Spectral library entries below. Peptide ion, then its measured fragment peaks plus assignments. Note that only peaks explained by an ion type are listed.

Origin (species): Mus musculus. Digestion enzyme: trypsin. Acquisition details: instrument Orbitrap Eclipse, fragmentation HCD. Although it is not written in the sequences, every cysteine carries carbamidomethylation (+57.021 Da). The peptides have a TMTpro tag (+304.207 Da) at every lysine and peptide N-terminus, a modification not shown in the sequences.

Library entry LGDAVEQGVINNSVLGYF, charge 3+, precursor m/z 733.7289
120.081 212 imm. F
136.076 870 imm. Y
166.087 149 y1
186.088 57 QG internal
193.097 295 GY-CO internal
221.093 61 GY internal
228.135 60 IN internal
229.094 87 NN internal
240.098 133 EQ-H2O internal
258.109 51 EQ internal
298.115 145 NNS-H2O internal
316.126 67 NNS internal
329.150 93 y2
418.299 171 b1
475.321 52 b2
590.348 660 b3
633.390 59 a4
661.385 999 b4
760.453 680 b5
889.496 369 b6
1017.555 125 b7
1074.576 260 b8
1145.650 56 a9
1173.645 195 b9
1286.729 64 b10
Reliability: near certain